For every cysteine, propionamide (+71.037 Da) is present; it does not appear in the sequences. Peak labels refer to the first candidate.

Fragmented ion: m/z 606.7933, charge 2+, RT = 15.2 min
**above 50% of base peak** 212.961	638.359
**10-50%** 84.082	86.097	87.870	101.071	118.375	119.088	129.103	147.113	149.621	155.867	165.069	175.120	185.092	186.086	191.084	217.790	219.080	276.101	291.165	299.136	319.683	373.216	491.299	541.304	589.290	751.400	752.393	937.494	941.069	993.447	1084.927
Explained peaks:
175.120  y1
373.216  y3
541.304  y5
638.359  y6
319.683  y6++
752.393  y7
937.494  y9
276.101  b2
101.071  imm Q
Leading candidate: M(ox)QGQNPPAPTR
How sure: 99%
Theoretical neutral mass: 1211.5717 Da; Share of listed intensity explained: 33%; Bond coverage: 6 of 10; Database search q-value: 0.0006; Species: Bos taurus; Measured neutral mass: 1211.572 Da

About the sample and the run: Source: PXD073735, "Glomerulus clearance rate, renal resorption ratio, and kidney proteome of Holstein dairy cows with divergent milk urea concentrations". Sample: Bos taurus. Sample details: strain: German Holstein; material: kidney cortex and medulla; medium: total mixed ration, 15% crude protein. The sample was digested using trypsin. MS instrument: Q Exactive HF.